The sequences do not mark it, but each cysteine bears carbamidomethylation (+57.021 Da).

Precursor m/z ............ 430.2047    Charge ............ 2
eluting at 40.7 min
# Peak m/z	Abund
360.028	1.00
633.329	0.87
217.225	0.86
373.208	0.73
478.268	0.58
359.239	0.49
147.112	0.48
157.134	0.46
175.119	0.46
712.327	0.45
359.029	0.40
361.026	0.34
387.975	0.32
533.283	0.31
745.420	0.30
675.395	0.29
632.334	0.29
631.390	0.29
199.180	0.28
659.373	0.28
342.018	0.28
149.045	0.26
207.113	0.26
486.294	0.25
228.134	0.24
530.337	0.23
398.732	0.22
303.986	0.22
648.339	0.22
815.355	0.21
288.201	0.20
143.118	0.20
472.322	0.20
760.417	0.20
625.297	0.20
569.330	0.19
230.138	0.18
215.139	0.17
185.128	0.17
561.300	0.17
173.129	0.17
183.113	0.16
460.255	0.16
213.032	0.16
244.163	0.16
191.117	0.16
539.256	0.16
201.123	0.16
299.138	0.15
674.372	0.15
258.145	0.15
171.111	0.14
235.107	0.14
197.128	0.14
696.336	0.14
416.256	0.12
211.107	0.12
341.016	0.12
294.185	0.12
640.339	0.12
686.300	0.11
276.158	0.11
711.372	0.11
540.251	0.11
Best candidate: FSM(ox)PSFK [0.90]
Modified residues: oxidation on M3
Elemental formula: C40H58N8O11S
Calculated mass: 858.3946 Da
Precursor error: +0.3 ppm
Backbone bonds with an ion: 5 of 6
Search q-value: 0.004
Species: Bos taurus
Ions assigned: y4 = 478.27, y1 = 147.11, y6 = 712.33, a2 = 207.11, y5 = 625.30, y5-CH4SO = 561.30, y4-H2O = 460.26, b2 = 235.11, y2 = 294.19

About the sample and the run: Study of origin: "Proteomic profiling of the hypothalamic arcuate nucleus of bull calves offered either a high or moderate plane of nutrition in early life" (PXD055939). Sampled organism(s): Bos taurus. Experimental condition: material: hypothalamic arcuate nucleus. Proteolysis: trypsin. Instrument used: Q Exactive HF. Fragmentation used: HCD.